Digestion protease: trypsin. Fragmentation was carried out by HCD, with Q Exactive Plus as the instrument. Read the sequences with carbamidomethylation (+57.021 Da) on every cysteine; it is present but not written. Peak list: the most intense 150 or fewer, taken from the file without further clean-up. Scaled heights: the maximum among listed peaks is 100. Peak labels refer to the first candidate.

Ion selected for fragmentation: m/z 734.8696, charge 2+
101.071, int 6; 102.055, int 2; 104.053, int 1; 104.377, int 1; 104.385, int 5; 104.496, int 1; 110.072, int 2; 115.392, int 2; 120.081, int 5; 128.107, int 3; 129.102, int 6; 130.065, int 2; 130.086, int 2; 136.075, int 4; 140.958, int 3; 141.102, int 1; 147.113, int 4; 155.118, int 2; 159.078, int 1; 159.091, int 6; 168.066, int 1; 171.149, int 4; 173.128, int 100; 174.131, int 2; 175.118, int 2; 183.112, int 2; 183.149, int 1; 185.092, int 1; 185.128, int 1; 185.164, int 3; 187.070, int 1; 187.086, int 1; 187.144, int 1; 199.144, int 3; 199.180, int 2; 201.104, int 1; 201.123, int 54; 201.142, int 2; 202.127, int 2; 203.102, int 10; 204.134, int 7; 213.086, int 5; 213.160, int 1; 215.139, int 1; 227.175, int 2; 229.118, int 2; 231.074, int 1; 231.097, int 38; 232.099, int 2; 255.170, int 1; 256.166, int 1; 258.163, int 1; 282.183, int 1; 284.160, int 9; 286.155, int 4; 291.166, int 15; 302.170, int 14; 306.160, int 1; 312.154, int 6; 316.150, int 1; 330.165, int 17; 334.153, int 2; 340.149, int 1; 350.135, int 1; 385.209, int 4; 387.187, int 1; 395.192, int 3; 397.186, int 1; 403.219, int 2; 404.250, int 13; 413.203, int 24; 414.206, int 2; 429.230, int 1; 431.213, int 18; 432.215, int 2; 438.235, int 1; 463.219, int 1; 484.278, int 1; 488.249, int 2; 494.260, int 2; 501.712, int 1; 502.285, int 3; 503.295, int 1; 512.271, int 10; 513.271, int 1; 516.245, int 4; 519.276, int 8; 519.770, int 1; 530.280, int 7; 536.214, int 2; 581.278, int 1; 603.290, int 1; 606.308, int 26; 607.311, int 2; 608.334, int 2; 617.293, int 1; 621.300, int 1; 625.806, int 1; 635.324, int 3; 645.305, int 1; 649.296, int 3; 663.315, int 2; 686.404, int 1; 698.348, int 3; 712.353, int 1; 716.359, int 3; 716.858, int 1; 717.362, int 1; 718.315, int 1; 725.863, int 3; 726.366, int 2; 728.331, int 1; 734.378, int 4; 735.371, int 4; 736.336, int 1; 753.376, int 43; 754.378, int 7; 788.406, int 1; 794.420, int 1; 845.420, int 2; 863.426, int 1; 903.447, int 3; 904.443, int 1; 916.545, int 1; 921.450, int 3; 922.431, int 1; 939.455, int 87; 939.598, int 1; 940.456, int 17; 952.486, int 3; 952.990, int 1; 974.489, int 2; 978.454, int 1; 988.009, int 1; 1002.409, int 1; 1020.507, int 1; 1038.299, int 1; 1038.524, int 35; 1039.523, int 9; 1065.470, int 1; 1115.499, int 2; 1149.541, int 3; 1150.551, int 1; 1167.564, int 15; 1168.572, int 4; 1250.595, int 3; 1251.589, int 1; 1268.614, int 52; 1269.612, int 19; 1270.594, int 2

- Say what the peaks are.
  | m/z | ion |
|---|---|
| 147.11 | y1 |
| 204.13 | y2 |
| 291.17 | y3 |
| 404.25 | y4 |
| 519.28 | y5 |
| 606.31 | y6 |
| 753.38 | y7 |
| 939.46 | y8 |
| 1038.52 | y9 |
| 519.77 | y9++ |
| 1167.56 | y10 |
| 1268.61 | y11 |
| 201.12 | b2 |
| 302.17 | b3 |
| 431.21 | b4 |
| 530.28 | b5 |
| 716.36 | b6 |
| 863.43 | b7 |
| 129.10 | y1-H2O |
| 130.09 | y1-NH3 |
| 921.45 | y8-H2O |
| 922.43 | y8-NH3 |
| 1020.51 | y9-H2O |
| 1250.60 | y11-H2O |
| 625.81 | y11-H2O++ |
| 183.11 | b2-H2O |
| 284.16 | b3-H2O |
| 413.20 | b4-H2O |
| 512.27 | b5-H2O |
| 698.35 | b6-H2O |
| 845.42 | b7-H2O |
| 173.13 | a2 |
| 403.22 | a4 |
| 502.29 | a5 |
| 725.86 | precursor-H2O++ |
| 203.10 | internal TE-CO |
| 213.09 | internal TE-H2O |
| 229.12 | internal EV |
| 231.10 | internal TE |
| 286.16 | internal VW |
| 306.16 | internal WF-CO |
| 312.15 | internal VTE-H2O |
| 316.15 | internal SDL |
| 330.17 | internal VTE |
| 334.15 | internal WF |
| 350.14 | internal FSD |
| 463.22 | internal FSDL |
| 516.25 | internal TEVW |
| 536.21 | internal WFSD |
| 102.06 | immonium E |
| 120.08 | immonium F |
| 159.09 | immonium W |
| 174.13 | a2 isotope |
| 202.13 | b2 isotope |
| 232.10 | internal TE isotope |
| 414.21 | b4-H2O isotope |
| 432.22 | b4 isotope |
| 513.27 | b5-H2O isotope |
| 607.31 | y6 isotope |
| 717.36 | b6 isotope |
| 726.37 | precursor-H2O++ isotope |
| 754.38 | y7 isotope |
| 940.46 | y8 isotope |
| 1039.52 | y9 isotope |
| 1168.57 | y10 isotope |
| 1251.59 | y11-H2O isotope |
| 1269.61 | y11 isotope |

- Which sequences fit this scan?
  TVTEVWFSDLSGK
Match probability: 0.99

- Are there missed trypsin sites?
  None.

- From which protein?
  Uncharacterized protein (AXG93_1865s1190, A0A176WI59), residues 223 to 235.